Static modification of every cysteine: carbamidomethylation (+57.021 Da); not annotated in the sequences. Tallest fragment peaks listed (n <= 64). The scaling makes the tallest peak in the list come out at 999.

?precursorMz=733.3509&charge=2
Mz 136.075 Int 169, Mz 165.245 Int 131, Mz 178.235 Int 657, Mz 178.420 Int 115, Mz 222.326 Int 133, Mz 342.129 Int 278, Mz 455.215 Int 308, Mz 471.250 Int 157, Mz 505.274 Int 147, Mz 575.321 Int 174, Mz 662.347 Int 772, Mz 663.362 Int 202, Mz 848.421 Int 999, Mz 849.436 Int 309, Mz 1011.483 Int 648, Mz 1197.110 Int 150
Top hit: [-17.0265]-QTELYWSSLAER, probability 0.90
Formula: C66H96N16O22 | Theoretical neutral mass: 1464.6885 Da | Mass error: -0.9 ppm | Explained intensity: 66% | Backbone bonds with an ion: 5 of 11 | Observed mass: 1464.687 Da | Order not fixed by the main ion series: Q1-E3, S8-R12
Ion assignments: 848.421 is y7+, 662.347 is y6+, 1011.483 is y8+, 455.215 is b4+, 342.129 is b3+, 575.321 is y5+, 136.075 is immonium Y, 471.250 is y4-NH3+

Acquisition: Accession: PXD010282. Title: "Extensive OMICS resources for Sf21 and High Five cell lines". Species in the dataset: Spodoptera frugiperda and Trichoplusia ni. Sample conditions: strain: High Five; material: cells; extract: tryptic peptides, high pH reversed-phase prefractionated; method: MaxQuant Andromeda peak list, HCD FTMS. Peptides were generated by digestion with trypsin. Fragment peaks have been charge-reduced to 1+ wherever their charge could be determined.